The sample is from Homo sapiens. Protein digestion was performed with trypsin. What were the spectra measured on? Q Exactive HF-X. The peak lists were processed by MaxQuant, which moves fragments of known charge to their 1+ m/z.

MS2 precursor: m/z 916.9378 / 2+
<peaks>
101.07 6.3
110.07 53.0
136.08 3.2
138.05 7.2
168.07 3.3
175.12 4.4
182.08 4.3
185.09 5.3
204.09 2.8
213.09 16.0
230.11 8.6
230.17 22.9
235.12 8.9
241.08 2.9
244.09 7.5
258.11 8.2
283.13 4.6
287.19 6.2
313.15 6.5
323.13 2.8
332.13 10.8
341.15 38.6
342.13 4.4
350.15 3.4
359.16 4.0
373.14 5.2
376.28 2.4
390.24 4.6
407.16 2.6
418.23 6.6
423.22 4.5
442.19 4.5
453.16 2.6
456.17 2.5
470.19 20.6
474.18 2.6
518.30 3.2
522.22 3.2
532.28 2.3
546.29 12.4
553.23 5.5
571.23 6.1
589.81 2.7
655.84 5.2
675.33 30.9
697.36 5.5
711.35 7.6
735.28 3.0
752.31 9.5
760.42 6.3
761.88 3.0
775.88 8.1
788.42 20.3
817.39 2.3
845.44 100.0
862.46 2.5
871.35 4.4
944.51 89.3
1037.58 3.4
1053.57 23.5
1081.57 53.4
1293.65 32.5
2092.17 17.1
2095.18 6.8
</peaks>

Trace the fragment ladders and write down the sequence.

Precursor at m/z 916.9378 and 2+, hence neutral mass 1831.861 Da.

y fragments, read from the C-terminus, starting with one water and one proton (19.018):
y1 182.08: +163.06 = Y
y2 283.13: +101.05 = T
y(n) 752.31: +469.18 = a gap, not read here
Subtract the last y ion from the whole peptide (MH+): 1080.56 = a gap, not read here

b ladder as read from the N-terminus, with a proton (1.007) as the base:
b1 287.19: +286.18 = G with the terminal +229.16
b2 418.23: +131.04 = M
b3 546.29: +128.06 = Q
b4 675.33: +129.04 = E
b5 788.42: +113.09 = L/I
b6 845.44: +57.02 = G
b7 944.51: +99.07 = V
b8 1081.57: +137.06 = H
b10 1293.65: +212.08 = a gap (could be D + P, in either order)

Joining the ladders at b 1293.65 and y 283.13: 257.10 = a gap (could be C(+57.02) + P, or E + Q, in either order)

Together the steps give (tmt)-GMQELGVH[gap 212.08][gap 257.10]TY, with each open stretch written as its mass. Any L could be I.

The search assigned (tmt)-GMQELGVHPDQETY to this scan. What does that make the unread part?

Gap 212.08 -> PD (212.080)
Gap 257.10 -> QE (257.101)
Total: 1831.861 Da calculated, 1831.861 Da from the precursor.

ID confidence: confident
Peak identities: Imm-Q at 101.07, Imm-H at 110.07, Imm-Y at 136.08, y1+ at 182.08, int. PD-CO at 185.09, int. PD at 213.09, int. QE-CO at 230.11, tag ion at 230.17, int. HP at 235.12, int. DQ at 244.09, int. QE at 258.11, y2+ at 283.13, b1+ at 287.19, int. PDQ at 341.15, int. HPD at 350.15, int. QET at 359.16, int. DQE at 373.14, a2+ at 390.24, b2+ at 418.23, int. PDQE at 470.19, int. DQET at 474.18, a3+ at 518.30, y4-H2O+ at 522.22, b8-H2O++ at 532.28, b3+ at 546.29, int. PDQET at 571.23, b9++ at 589.81, b4+ at 675.33, b11++ at 711.35, y6-NH3+ at 735.28, y6+ at 752.31, a5+ at 760.42, b12++ at 775.88, b5+ at 788.42, b13-H2O++ at 817.39, b6+ at 845.44, y7-H2O+ at 871.35, b7+ at 944.51, a8+ at 1053.57, b8+ at 1081.57, b10+ at 1293.65